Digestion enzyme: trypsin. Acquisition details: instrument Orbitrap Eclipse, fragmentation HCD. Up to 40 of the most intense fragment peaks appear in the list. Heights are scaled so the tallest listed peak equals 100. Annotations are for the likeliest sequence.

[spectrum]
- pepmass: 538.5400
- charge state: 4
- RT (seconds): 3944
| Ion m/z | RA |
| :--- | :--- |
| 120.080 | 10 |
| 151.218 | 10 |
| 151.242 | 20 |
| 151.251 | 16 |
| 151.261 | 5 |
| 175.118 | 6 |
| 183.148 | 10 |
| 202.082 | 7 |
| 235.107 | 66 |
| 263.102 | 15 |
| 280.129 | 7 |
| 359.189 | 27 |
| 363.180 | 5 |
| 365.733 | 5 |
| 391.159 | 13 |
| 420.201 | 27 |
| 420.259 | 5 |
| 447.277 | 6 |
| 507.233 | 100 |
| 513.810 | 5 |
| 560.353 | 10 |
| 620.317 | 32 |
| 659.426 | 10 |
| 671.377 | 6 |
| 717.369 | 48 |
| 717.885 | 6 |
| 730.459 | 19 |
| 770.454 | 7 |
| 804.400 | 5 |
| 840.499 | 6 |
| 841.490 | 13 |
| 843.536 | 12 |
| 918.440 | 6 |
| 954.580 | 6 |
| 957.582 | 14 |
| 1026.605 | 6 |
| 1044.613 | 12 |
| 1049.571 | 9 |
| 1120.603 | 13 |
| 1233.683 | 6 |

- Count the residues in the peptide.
  Its length is 20 residues.

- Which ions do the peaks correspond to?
  175.118  y1 +R
363.180  y3 +GM
420.201  y4 +G
507.233  y5 +S
620.317  y6 +L
717.369  y7 +P
359.189  y7(2+)
804.400  y8 +S
918.440  y9 +N
263.102  b2 +DF
391.159  b3 +Q
1049.571  b9
1120.603  b10 +A
1233.683  b11 +L
717.885  b13(2+) +NS
235.107  a2
202.082  int. NS
560.353  int. PVLHL
659.426  int. PVLHLV
120.080  Imm-F

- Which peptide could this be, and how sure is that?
  DFQPVLHLVALNSPLSGGMR (0.99)

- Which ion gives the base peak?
  For m/z 507.233, the assignment is y5: the last 5 residues (SGGMR), charge 1+.

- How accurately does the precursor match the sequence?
  Referenced to the computed m/z of 538.5399, the error is +0.1 ppm.